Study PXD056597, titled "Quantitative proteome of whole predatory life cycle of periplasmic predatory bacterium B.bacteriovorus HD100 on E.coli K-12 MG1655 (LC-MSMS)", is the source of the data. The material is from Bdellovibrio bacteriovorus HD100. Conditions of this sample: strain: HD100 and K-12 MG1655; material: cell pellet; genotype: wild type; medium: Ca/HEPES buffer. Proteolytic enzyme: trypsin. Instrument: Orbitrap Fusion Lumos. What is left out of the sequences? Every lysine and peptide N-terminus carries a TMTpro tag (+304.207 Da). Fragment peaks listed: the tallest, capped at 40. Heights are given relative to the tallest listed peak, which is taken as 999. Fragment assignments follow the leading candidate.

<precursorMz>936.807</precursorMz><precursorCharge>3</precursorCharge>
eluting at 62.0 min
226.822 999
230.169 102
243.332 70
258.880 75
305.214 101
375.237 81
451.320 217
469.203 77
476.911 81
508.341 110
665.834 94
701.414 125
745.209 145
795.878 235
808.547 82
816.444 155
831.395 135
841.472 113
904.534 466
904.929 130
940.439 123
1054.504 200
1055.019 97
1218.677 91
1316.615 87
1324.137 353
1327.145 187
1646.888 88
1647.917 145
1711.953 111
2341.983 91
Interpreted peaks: 451.320: y1; 701.414: y3; 816.444: y4; 1218.677: y8; 795.878: b10^2+; 831.395: b11^2+; 904.929: b12^2+; 1054.504: b15^2+; 305.214: tag ion
Best match: EHNFTREEQDAFAIDSYK (prob. 0.90)
Mods: only the fixed ones
Formula: C112[13C]14H188N28[15N]4O40
Theoretical neutral mass: 2807.4012 Da
Bond coverage: 6 of 17
From protein: Probable acetyl-CoA acetyltransferase (Bd2095, Q6MLB9)
Organism: Bdellovibrio bacteriovorus
Order not shown by the fragments: E1-D10, A13-I14, S16-Y17